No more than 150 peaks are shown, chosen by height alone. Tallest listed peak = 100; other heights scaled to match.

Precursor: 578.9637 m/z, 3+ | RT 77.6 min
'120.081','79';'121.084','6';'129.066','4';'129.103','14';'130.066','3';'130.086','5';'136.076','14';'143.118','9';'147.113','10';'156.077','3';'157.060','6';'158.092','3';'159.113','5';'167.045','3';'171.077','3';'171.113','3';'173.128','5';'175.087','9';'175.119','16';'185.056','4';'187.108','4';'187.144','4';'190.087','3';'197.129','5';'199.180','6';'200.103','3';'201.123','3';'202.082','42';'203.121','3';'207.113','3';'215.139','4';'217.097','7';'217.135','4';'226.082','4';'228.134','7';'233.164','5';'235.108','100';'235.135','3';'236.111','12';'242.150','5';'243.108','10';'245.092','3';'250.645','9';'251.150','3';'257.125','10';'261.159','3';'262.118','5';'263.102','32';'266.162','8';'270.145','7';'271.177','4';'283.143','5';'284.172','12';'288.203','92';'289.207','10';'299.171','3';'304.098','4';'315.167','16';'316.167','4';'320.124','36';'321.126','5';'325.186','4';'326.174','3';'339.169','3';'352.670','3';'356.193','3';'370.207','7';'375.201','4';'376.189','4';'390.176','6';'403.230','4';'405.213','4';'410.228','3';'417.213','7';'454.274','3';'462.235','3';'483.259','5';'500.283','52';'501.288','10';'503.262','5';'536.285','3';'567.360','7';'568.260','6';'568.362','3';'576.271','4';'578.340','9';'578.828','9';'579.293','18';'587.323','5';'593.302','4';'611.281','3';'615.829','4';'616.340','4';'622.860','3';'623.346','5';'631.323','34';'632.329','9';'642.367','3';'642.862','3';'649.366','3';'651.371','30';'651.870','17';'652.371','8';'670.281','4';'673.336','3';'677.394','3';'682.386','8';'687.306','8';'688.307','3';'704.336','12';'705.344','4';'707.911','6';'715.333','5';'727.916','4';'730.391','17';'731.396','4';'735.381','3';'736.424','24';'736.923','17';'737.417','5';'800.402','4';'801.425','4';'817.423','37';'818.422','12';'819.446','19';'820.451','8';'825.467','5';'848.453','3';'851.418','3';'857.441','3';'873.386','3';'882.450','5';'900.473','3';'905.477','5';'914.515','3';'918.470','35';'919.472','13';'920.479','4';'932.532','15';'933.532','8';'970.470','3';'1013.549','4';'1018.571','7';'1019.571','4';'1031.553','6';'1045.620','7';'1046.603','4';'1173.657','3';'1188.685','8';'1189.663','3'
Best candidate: SNLFNQLTSVMPDLR 99%
Modifications: none
Molecular formula: C75H123N21O24S
Share of listed intensity explained: 45%
Bonds covered: 12 of 14
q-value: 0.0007
Residues the ladder does not order: S1-N2, N5-Q6
What each peak is:
* 120.081 = Imm-F
* 121.084 = Imm-F 13C
* 158.092 = y1-NH3
* 159.113 = internal SV-CO
* 175.119 = y1
* 185.056 = b2-NH3
* 187.108 = internal SV
* 187.144 = internal LT-CO
* 197.129 = internal LT-H2O
* 202.082 = b2
* 215.139 = internal LT
* 228.134 = internal NL
* 233.164 = internal LF-CO
* 242.150 = internal QL
* 243.108 = internal NQ
* 250.645 = y4++
* 251.150 = y4++ 13C
* 261.159 = internal LF
* 262.118 = internal FN
* 271.177 = y2-NH3
* 288.203 = y2
* 289.207 = y2 13C
* 315.167 = b3
* 326.174 = internal PDL
* 356.193 = internal NQL
* 375.201 = internal NLF
* 390.176 = internal FNQ
* 403.230 = y3
* 462.235 = b4
* 483.259 = y4-NH3
* 500.283 = y4
* 501.288 = y4 13C
* 503.262 = internal LFNQ
* 631.323 = y5
* 632.329 = y5 13C
* 687.306 = b6-NH3
* 688.307 = b6-NH3 13C
* 704.336 = b6
* 705.344 = b6 13C
* 730.391 = y6
* 731.396 = y6 13C
* 800.402 = b7-NH3
* 817.423 = b7
* 818.422 = b7 13C
* 918.470 = b8
* 919.472 = b8 13C
* 920.479 = b8 13C2
* 1013.549 = y9-H2O
* 1031.553 = y9
Further peaks fit a co-eluting peptide: DFGIGAQILHDLGIHK (3+, m/z 578.65): y1 147.113, b2 263.102, y2 284.172, b3 320.124, y4 454.274, y5 567.360, y6 682.386, y7 819.446, y8 932.532, y9 1045.620

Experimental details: Species: Maribacter sp. MAR_2009_72. Sample details: strain: MAR_2009_72 (DSM 29384); material: cells; medium: HaHa_100V with 0.3 g/L casamino acids; treatment: galactose; dose: 2 g/L; time: harvest at OD600 0.25. Protease: trypsin. Note that the data were acquired on Q Exactive HF with HCD fragmentation.